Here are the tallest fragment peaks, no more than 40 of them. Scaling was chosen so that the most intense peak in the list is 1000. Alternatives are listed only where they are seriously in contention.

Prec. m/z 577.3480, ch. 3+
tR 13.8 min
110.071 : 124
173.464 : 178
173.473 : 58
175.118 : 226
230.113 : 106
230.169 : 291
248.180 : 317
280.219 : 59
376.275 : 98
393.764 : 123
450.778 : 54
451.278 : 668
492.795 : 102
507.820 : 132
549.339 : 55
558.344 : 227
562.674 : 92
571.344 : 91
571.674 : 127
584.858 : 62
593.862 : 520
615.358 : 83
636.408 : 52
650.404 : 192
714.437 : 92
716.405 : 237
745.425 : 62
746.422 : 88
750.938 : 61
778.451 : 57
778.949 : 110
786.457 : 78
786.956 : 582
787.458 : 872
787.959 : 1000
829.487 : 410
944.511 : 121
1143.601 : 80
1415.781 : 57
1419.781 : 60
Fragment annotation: {"y1+ +R": 175.118, "y5+": 615.358, "y6+ +T": 716.405, "y7+ +L": 829.487, "y8+ +D": 944.511, "y10+ +AQ": 1143.601, "b3++ +(tmt)-K(tmt)AQ": 393.764, "b4++ +D": 451.278, "b5++ +L": 507.820, "b6++ +T": 558.344, "b7++ +A": 593.862, "b8++ +I": 650.404, "b9++ +Q": 714.437, "b6-H2O++": 549.339, "b7-H2O++": 584.858, "p-H2O+++": 571.344, "p-NH3+++": 571.674, "cleaved tag": 230.169}
Top hit: (tmt)-K(tmt)AQDLTAIQQR (firm, 99%)
Modified residues: a TMT 6/10/11-plex tag on the N-terminus and a TMT 6/10/11-plex tag on K1
Molecular formula: C69[13C]8H134N20[15N]2O22
Theoretical neutral mass: 1729.0252 Da
Precursor error: -1.8 ppm
Share of listed intensity explained: 47%
Bond coverage: 9 of 10
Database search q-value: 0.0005
Protein: Calponin-homology (CH) domain-containing protein (CTHT_0005040, G0RY14)
Location: 317-327
Organism: Chaetomium thermophilum
Precursor neutral mass: 1729.022 Da
Order not fixed by the main ion series: A2-Q3

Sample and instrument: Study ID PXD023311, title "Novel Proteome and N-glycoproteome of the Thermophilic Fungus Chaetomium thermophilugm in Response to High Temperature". Material from Thermochaetoides thermophila was analysed. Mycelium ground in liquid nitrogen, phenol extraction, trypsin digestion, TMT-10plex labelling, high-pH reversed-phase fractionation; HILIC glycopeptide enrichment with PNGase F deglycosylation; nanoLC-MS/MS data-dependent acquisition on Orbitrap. Sample conditions: strain: CGMCC 3.17990; material: mycelium; medium: CCM medium; time: 3 days growth; temperature: 30, 50 and 55 °C mixed in one TMT set; fraction: 16. Digest: trypsin. Instrument and fragmentation method: Q Exactive Plus, HCD.